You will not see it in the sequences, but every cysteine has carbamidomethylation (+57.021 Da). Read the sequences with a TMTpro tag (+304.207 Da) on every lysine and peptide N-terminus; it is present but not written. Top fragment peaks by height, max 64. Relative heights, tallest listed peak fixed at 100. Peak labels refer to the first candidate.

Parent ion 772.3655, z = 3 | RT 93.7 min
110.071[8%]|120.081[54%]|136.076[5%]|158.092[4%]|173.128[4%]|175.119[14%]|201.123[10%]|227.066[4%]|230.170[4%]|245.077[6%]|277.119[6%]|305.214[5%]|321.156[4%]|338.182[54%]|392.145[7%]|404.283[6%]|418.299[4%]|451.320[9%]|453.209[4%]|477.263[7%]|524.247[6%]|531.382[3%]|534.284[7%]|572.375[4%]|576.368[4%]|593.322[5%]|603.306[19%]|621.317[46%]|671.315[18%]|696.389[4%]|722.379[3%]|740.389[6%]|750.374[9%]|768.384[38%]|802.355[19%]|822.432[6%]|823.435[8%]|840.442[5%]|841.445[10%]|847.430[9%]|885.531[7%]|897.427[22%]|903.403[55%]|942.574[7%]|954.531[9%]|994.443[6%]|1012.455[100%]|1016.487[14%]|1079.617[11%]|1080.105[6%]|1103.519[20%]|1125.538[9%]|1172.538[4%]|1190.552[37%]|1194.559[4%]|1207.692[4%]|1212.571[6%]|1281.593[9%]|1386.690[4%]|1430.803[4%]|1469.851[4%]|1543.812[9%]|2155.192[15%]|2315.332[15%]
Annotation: y1 +R at 175.12, y2 +Y at 338.18, y3 +D at 453.21, y4 +A at 524.25, y5 +F at 671.32, y6 +M at 802.36, y7 +T at 903.40, y8 +I at 1016.49, y9 +S at 1103.52, y10 +S at 1190.55, b2 +GD at 477.26, b3 +G at 534.28, b4 +S at 621.32, b5 +F at 768.38, b6 +E at 897.43, b7 +D at 1012.46, b8 +I at 1125.54, b9 +S at 1212.57, y1-NH3 at 158.09, y2-NH3 at 321.16, y10-H2O at 1172.54, b4-H2O at 603.31, b5-H2O at 750.37, b7-H2O at 994.44, b9-H2O at 1194.56, b10-H2O at 1281.59, a4 at 593.32, a5 at 740.39, internal-IS-CO at 173.13, internal-IS at 201.12, internal-ED-H2O at 227.07, internal-ED at 245.08, internal-FE at 277.12, internal-FED at 392.15, immonium F at 120.08, immonium Y at 136.08, whole tag at 305.21
Peptide candidates:
  GDGSFEDISSITMFADYR (prob. 0.99)
Modified residues: only the fixed ones
Elemental formula: C95[13C]7H152N22[15N]2O35S
Precursor error: -0.1 ppm
Matched intensity: 78%
Backbone bonds with an ion: 16 of 17
Protein match: Queuosine 5'-phosphate N-glycosylase/hydrolase (Qng1, A6KAK3)
Location: 224-241
Order not shown by the fragments: G1-D2

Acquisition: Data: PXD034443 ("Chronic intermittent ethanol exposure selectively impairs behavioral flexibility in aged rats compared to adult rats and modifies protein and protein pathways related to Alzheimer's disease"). Species of origin: Rattus norvegicus. Experimental condition: material: hippocampus; time: aged (70 weeks old at start); tmt mix: ethanol gavage and water gavage rats; fraction: 20. Proteins were digested with trypsin. The instrument in this experiment was Q Exactive HF.